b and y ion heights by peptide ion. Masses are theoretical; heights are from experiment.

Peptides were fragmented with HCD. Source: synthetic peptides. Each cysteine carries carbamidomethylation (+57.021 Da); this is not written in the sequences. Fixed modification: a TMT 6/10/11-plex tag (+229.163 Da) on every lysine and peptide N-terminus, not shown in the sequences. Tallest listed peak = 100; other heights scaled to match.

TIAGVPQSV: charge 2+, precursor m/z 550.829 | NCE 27
- (205.118, 13) [y2]
- (333.177, 1) [y3]
- (430.230, 41) [y4]
- (444.302, 2) [b2]
- (515.339, 3) [b3]
- (572.361, 12) [b4]
- (671.429, 100) [b5]
- (896.540, 11) [b7]

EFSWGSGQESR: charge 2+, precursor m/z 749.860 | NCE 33
- (175.119, 41) [y1]
- (262.151, 100) [y2]
- (359.213, 79) [b1]
- (391.194, 5) [y3]
- (506.281, 34) [b2]
- (519.252, 3) [y4]
- (576.274, 9) [y5]
- (593.313, 44) [b3]
- (663.306, 9) [y6]
- (720.327, 33) [y7]
- (779.393, 24) [b4]
- (836.414, 22) [b5]
- (906.406, 18) [y8]
- (923.446, 17) [b6]
- (980.468, 11) [b7]
- (993.438, 22) [y9]
- (1108.526, 14) [b8]
- (1140.507, 30) [y10]
- (1237.569, 16) [b9]
- (1324.601, 7) [b10]

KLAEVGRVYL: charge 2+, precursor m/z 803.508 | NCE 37
- (295.165, 18) [y2]
- (500.334, 18) [b5^2]
- (528.845, 17) [b6^2]
- (550.335, 4) [y4]
- (587.428, 49) [b1]
- (606.895, 100) [b7^2]
- (656.429, 17) [b8^2]
- (700.512, 16) [b2]
- (706.425, 59) [y6]
- (737.961, 34) [b9^2]
- (771.549, 14) [b3]
- (835.467, 8) [y7]
- (900.592, 45) [b4]
- (906.504, 22) [y8]
- (999.660, 11) [b5]
- (1019.588, 29) [y9]
- (1056.682, 7) [b6]

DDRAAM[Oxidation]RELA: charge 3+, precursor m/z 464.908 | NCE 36
- (203.139, 5) [y2]
- (308.666, 24) [b3^2]
- (344.185, 6) [b4^2]
- (345.197, 100) [b1]
- (379.703, 5) [b5^2]
- (453.221, 4) [b6^2]
- (460.224, 37) [b2]
- (467.250, 7) [y8^2]
- (488.283, 8) [y4]
- (524.764, 14) [y9^2]
- (635.318, 2) [y5]
- (706.355, 2) [y6]
- (777.392, 1) [y7]

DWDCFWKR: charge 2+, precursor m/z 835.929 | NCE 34
- (175.119, 35) [y1]
- (345.197, 40) [b1]
- (513.281, 57) [y5^2]
- (531.276, 8) [b2]
- (532.377, 5) [y2]
- (570.795, 5) [y6^2]
- (646.303, 64) [b3]
- (663.834, 100) [y7^2]
- (718.456, 6) [y3]
- (748.873, 22) [b7^2]
- (865.525, 6) [y4]
- (953.402, 8) [b5]
- (1025.555, 40) [y5]
- (1139.482, 5) [b6]
- (1140.582, 6) [y6]
- (1326.661, 13) [y7]

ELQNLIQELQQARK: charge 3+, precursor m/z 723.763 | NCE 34
- (302.211, 4) [y3^2]
- (359.213, 68) [b1]
- (366.240, 7) [y4^2]
- (376.276, 39) [y1]
- (430.269, 7) [y5^2]
- (472.297, 45) [b2]
- (486.811, 100) [y6^2]
- (532.377, 6) [y2]
- (551.333, 10) [y7^2]
- (600.355, 27) [b3]
- (603.414, 6) [y3]
- (615.362, 27) [y8^2]
- (671.904, 31) [y9^2]
- (714.398, 59) [b4]
- (728.446, 23) [y10^2]
- (731.473, 8) [y4]
- (785.467, 41) [y11^2]
- (827.482, 51) [b5]
- (849.497, 32) [y12^2]
- (859.531, 8) [y5]
- (897.507, 13) [b13^2]
- (906.039, 42) [y13^2]
- (940.567, 30) [b6]
- (972.615, 6) [y6]
- (1229.716, 7) [y8]